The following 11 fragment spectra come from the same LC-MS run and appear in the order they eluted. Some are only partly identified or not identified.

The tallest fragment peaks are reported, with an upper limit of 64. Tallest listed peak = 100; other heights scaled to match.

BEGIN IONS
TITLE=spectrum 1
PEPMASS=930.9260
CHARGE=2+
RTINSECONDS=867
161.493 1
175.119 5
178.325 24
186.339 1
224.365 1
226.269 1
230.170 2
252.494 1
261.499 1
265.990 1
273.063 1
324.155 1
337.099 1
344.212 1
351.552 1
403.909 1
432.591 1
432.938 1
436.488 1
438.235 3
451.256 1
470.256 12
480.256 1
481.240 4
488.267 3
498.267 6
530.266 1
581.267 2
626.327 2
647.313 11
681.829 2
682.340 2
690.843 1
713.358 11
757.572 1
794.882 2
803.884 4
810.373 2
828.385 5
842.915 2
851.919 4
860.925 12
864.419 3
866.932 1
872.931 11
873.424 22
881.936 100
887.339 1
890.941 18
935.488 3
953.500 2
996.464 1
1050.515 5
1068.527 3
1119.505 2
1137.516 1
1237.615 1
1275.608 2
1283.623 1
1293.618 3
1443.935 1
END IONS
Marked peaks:
175.119: y1
498.267: y4
626.327: y5
713.358: y6
828.385: y7
1293.618: y11
647.313: y11^2
344.212: b2
480.256: y4-H2O
481.240: y4-NH3
810.373: y7-H2O
1275.608: y11-H2O
470.256: b4-H3PO4
935.488: b8-H3PO4
1050.515: b9-H3PO4
681.829: b12-H3PO4^2
794.882: b14-H3PO4^2
881.936: parent-H3PO4^2
324.155: PPE internal
581.267: PPRDD internal
230.170: whole tag
Top hit: [TMT6plex]-GGGS[Phospho]PPRDDSQPPER, probability 0.99
Backbone bonds with an ion: 7 of 14; From protein: Transcription factor IIIB 90 kDa subunit (Brf1, Q8CFK2); Measured neutral mass: 1859.837 Da

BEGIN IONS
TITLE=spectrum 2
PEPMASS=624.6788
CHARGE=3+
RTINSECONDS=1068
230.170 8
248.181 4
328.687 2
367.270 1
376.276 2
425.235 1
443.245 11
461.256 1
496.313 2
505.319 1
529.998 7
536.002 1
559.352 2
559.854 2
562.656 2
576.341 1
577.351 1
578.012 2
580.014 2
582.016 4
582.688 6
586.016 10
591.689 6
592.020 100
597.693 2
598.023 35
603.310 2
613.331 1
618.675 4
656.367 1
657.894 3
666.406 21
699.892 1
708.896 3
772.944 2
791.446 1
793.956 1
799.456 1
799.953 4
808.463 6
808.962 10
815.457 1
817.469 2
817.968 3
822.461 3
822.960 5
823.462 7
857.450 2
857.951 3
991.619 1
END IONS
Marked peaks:
376.276: y1
505.319: y2
991.619: y4
496.313: y4^2
666.406: y7^2
657.894: y7-NH3^2
443.245: b3-H3PO4
699.892: b9-H3PO4^2
592.020: parent-H3PO4^3
618.675: parent-H2O^3
230.170: whole tag
Top hit: [TMT6plex]-GSS[Phospho]PSRK[TMT6plex]EEK[TMT6plex], probability 0.75 / [TMT6plex]-GS[Phospho]SPSRK[TMT6plex]EEK[TMT6plex], probability 0.10
From protein: Vinexin (Sorbs3, Q9R1Z8); Measured neutral mass: 1871.015 Da

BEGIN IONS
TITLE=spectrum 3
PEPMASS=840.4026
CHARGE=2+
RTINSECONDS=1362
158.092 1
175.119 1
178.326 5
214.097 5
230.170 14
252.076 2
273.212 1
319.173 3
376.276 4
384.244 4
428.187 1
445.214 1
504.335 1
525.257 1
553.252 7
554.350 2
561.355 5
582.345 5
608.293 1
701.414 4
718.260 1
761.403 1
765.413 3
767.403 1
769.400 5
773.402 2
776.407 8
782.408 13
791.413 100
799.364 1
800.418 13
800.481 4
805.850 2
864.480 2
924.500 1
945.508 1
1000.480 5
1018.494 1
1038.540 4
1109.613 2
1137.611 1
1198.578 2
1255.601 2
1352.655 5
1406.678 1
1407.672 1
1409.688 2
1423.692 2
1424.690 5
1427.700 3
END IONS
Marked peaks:
175.119: y1
319.173: y3
384.244: b2
582.345: b4
924.500: b8
1038.540: b9
1137.611: b10
158.092: y1-NH3
445.214: y5-H3PO4
1000.480: y11-H3PO4
1198.578: y13-H3PO4
1255.601: y14-H3PO4
554.350: a4
1109.613: a10
791.413: parent-H3PO4^2
230.170: whole tag
Top hit: [TMT6plex]-PGPTPSGTNVGS[Phospho]SGR, probability 0.95 / [TMT6plex]-PGPTPSGTNVGSS[Phospho]GR, probability 0.05
Backbone bonds with an ion: 7 of 14; From protein: Protein transport protein Sec61 subunit beta (Sec61b, Q9CQS8); Measured neutral mass: 1678.791 Da

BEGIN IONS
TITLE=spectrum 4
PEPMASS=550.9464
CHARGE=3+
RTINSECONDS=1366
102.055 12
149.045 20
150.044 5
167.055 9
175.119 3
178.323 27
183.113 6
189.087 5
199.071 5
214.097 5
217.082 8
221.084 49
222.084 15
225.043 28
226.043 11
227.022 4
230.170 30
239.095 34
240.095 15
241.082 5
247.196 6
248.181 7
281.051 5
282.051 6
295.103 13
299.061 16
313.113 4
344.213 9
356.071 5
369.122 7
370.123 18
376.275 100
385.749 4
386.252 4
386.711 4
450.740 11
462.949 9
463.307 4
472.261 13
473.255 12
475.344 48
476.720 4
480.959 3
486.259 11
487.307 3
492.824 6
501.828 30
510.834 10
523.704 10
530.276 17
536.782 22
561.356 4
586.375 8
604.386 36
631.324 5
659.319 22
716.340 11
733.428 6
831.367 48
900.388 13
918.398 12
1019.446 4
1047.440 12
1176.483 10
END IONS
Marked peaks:
376.275: y1
475.344: y2
604.386: y3
733.428: y4
344.213: b1
473.255: b2
530.276: b3
659.319: b4
716.340: b5
831.367: b6
918.398: b7
1047.440: b8
1176.483: b9
586.375: y3-H2O
900.388: b7-H2O
631.324: a4
1019.446: a8
189.087: SE-CO internal
199.071: SE-H2O internal
217.082: SE internal
102.055: imm. E
230.170: whole tag
Top hit: [TMT6plex]-NEGEGDSEEVK[TMT6plex], probability 0.99
Backbone bonds with an ion: 10 of 10; From protein: CAAX prenyl protease 1 homolog (Zmpste24, Q80W54); Measured neutral mass: 1649.817 Da

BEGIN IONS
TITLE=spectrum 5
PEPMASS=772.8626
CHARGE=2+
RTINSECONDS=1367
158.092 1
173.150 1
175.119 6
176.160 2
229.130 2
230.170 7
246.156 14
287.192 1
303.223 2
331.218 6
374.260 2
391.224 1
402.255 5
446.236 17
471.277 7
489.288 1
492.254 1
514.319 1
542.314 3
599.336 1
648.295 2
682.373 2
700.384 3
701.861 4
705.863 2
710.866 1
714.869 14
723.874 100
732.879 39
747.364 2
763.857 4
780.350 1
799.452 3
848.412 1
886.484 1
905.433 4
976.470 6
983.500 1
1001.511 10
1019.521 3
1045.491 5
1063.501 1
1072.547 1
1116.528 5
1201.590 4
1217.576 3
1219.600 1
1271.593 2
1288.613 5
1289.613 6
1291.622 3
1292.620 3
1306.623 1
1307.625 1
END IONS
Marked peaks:
175.119: y1
246.156: y2
446.236: y4
648.295: y6
747.364: y7
848.412: y8
905.433: y9
976.470: y10
331.218: b1
402.255: b2
158.092: y1-NH3
229.130: y2-NH3
1045.491: y11-H3PO4
1116.528: y12-H3PO4
471.277: b3-H3PO4
542.314: b4-H3PO4
599.336: b5-H3PO4
700.384: b6-H3PO4
780.350: b6-H2O
799.452: b7-H3PO4
886.484: b8-H3PO4
1001.511: b9-H3PO4
1072.547: b10-H3PO4
1201.590: b11-H3PO4
303.223: a1
374.260: a2
723.874: parent-H3PO4^2
763.857: parent-H2O^2
230.170: whole tag
Top hit: [TMT6plex]-TAS[Phospho]AGTVSDAEAR, probability 0.99
Backbone bonds with an ion: 10 of 12; From protein: Ras association (RalGDS/AF-6) and pleckstrin homology domains 1 (Raph1, F2Z3U3); Measured neutral mass: 1543.711 Da

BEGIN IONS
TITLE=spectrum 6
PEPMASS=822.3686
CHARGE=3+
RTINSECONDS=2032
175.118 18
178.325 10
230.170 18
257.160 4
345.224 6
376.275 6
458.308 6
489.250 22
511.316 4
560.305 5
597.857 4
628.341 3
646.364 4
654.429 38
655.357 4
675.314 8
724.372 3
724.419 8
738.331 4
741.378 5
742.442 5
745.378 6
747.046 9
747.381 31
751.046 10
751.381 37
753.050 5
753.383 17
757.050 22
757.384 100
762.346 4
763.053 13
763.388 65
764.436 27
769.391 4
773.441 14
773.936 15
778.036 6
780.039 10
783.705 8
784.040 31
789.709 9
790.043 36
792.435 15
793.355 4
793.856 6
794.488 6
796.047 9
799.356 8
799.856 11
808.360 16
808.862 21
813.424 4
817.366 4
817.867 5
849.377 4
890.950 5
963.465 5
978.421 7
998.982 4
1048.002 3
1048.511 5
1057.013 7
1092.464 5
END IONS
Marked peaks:
175.118: y1
345.224: y3
458.308: y4
654.429: y6
560.305: y10^2
808.862: y15^2
489.250: b3
675.314: b5
762.346: b6
849.377: b7
978.421: b8
1092.464: b10
257.160: y2-NH3
794.488: y8-H3PO4
511.316: y10-H3PO4^2
799.856: y15-H2O^2
738.331: b14-H3PO4^2
789.709: parent-H3PO4^3
230.170: whole tag
Top hit: [TMT6plex]-SGDGESSEGGSS[Phospho]ARAS[Phospho]PVLAVR, probability 0.75 / [TMT6plex]-SGDGESSEGGS[Phospho]SARAS[Phospho]PVLAVR, probability 0.25
From protein: Striated muscle-specific serine/threonine-protein kinase (Speg, Q62407); Measured neutral mass: 2464.084 Da

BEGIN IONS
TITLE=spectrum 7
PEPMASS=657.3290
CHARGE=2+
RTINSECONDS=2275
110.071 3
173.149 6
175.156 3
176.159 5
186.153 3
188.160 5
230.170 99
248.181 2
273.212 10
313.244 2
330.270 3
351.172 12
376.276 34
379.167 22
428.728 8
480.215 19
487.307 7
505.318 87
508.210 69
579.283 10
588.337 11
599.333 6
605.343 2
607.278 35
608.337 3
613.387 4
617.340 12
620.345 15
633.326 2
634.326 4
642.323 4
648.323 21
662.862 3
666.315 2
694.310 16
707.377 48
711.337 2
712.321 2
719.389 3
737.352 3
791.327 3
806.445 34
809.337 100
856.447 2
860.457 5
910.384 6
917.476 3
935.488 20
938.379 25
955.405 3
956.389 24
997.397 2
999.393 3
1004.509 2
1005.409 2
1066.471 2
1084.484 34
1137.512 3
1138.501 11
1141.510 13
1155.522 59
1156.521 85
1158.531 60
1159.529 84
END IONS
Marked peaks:
376.276: y1
505.318: y2
620.345: y3
707.377: y4
806.445: y5
935.488: y6
379.167: b1
508.210: b2
607.278: b3
694.310: b4
809.337: b5
938.379: b6
487.307: y2-H2O
917.476: y6-H2O
791.327: b5-H2O
351.172: a1
480.215: a2
579.283: a3
666.315: a4
910.384: a6
648.323: parent-H2O^2
230.170: whole tag
Top hit: [TMT6plex]-C[Methylthio]EVSDEK[TMT6plex], probability 0.99
Backbone bonds with an ion: 6 of 6; From protein: Myosin-binding protein C, fast-type (Mybpc2, Q5XKE0); Measured neutral mass: 1312.643 Da

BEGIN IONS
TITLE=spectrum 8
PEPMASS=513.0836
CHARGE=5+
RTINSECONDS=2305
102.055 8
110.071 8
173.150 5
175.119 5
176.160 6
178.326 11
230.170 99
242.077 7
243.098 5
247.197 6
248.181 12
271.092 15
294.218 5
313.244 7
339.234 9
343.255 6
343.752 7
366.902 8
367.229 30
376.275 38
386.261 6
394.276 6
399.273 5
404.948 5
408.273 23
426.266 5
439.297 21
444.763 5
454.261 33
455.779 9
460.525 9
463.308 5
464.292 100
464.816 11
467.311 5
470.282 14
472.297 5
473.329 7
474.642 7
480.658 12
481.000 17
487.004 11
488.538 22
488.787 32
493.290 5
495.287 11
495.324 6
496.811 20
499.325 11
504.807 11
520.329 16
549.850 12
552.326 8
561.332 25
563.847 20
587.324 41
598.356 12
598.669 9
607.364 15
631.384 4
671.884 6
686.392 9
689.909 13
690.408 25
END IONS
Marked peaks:
376.275: y1
463.308: y2
520.329: y3
439.297: y4^2
496.811: y5^2
561.332: y6^2
294.218: b1^2
343.752: b2^2
408.273: b3^2
464.816: b4^2
552.326: y6-H2O^2
499.325: b5-H3PO4^2
563.847: b6-H3PO4^2
607.364: b7-H3PO4^2
671.884: b8-H3PO4^2
102.055: imm. E
230.170: whole tag
Top hit: [TMT6plex]-K[TMT6plex]VELS[Phospho]ESEEDK[TMT6plex]GSK[TMT6plex], probability 0.95
Backbone bonds with an ion: 10 of 13; From protein: Serine/arginine repetitive matrix protein 1 (Srrm1, Q52KI8); Measured neutral mass: 2560.382 Da

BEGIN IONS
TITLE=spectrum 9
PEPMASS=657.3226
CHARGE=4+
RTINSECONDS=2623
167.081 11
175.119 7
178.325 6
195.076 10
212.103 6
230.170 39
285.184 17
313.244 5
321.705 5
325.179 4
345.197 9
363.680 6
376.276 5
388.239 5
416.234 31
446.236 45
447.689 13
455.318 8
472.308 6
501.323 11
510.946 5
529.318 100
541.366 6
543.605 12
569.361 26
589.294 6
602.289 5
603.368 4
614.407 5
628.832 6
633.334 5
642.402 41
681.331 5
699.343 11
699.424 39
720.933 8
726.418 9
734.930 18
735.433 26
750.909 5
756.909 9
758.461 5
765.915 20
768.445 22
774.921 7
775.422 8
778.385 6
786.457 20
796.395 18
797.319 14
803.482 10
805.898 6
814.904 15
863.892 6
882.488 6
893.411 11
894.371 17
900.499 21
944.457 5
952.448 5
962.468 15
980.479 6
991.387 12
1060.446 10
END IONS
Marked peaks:
175.119: y1
446.236: y4
797.319: y7
894.371: y8
447.689: y8^2
863.892: y13^2
345.197: b1
416.234: b2
529.318: b3
642.402: b4
699.424: b5
786.457: b6
900.499: b7
734.930: b10^2
602.289: y6-H3PO4
699.343: y7-H3PO4
796.395: y8-H3PO4
1060.446: y10-H3PO4
814.904: y13-H3PO4^2
768.445: b6-H2O
882.488: b7-H2O
726.418: b10-NH3^2
388.239: a2
501.323: a3
614.407: a4
758.461: a6
212.103: NP internal
455.318: K[TMT6plex]P internal
472.308: NK[TMT6plex] internal
569.361: PNK[TMT6plex] internal
230.170: whole tag
735.433: b10^2+i
Top hit: [TMT6plex]-DALLGSNPNK[TMT6plex]PS[Phospho]PPSS[Phospho]PSSR, probability 0.80 / [TMT6plex]-DALLGSNPNK[TMT6plex]PS[Phospho]PPS[Phospho]SPSSR, probability 0.20
From protein: Myomesin-1 (Myom1, Q62234); Measured neutral mass: 2625.261 Da

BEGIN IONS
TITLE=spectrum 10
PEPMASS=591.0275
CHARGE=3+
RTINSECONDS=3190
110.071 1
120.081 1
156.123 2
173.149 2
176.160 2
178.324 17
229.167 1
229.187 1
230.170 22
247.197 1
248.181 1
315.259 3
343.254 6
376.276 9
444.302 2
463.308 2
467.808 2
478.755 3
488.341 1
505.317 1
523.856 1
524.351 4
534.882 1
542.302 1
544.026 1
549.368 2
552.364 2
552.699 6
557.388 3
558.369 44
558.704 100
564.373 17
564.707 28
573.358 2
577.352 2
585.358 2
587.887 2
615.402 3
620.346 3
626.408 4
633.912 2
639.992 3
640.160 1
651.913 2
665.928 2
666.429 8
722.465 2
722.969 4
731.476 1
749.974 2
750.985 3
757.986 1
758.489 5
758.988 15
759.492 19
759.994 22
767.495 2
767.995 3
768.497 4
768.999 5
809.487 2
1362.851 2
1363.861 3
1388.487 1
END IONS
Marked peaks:
376.276: y1
463.308: y2
577.352: y3
467.808: y4^2
524.351: y5^2
343.254: b1
444.302: b2
557.388: b3
615.402: y7-H3PO4^2
665.928: y8-H3PO4^2
626.408: b4-H3PO4
315.259: a1
558.369: parent-H3PO4^3
585.358: parent-NH3^3
230.170: whole tag
Top hit: [TMT6plex]-ITLS[Phospho]IK[TMT6plex]NSK[TMT6plex], probability 0.99
Backbone bonds with an ion: 8 of 8; From protein: Titin (Ttn, A2ASS6); Measured neutral mass: 1770.061 Da

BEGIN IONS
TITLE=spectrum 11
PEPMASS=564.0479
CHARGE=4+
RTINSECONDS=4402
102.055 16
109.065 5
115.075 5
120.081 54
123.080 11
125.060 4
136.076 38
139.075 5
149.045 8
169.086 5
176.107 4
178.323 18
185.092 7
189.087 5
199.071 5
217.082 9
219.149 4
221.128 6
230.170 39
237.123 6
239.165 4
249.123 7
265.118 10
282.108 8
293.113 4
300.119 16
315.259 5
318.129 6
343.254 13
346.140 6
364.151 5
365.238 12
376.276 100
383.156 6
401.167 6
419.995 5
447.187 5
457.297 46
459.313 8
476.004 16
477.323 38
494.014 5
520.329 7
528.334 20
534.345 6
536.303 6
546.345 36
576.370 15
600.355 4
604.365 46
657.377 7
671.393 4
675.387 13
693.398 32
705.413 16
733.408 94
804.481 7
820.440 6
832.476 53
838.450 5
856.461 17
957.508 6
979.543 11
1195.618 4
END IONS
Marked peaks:
376.276: y1
477.323: y2
239.165: y2^2
693.398: y4
856.461: y5
957.508: y6
343.254: b1
457.297: b2
604.365: b3
733.408: b4
832.476: b5
979.543: b6
1195.618: b8
459.313: y2-H2O
546.345: y3-H2O
675.387: y4-H2O
838.450: y5-H2O
315.259: a1
576.370: a3
705.413: a4
804.481: a5
189.087: ST internal
199.071: TD-H2O internal
217.082: TD internal
221.128: FT-CO internal
237.123: TY-CO internal
249.123: FT internal
265.118: TY internal
293.113: YE internal
300.119: TDT-H2O internal
318.129: TDT internal
346.140: FTD-H2O internal
364.151: FTD internal
102.055: imm. E
120.081: imm. F
136.076: imm. Y
230.170: whole tag
Top hit: [TMT6plex]-INFEVFTDTTYESTK[TMT6plex], probability 0.99
Backbone bonds with an ion: 12 of 14; From protein: Myosin-binding protein C, fast-type (Mybpc2, Q5XKE0); Measured neutral mass: 2252.162 Da

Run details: The sample was taken from Mus musculus. Tissue proteins extracted, trypsin digested, TMT 10-plex labeled and pooled; acetyl-lysine immunoaffinity enrichment, then TiO2 phosphopeptide enrichment of flow-through; 2D nanoLC-MS/MS on Dionex UltiMate 3000 with Orbitrap Fusion Lumos, MS2 quantification. The protease here was trypsin. These spectra were measured on Orbitrap Fusion Lumos.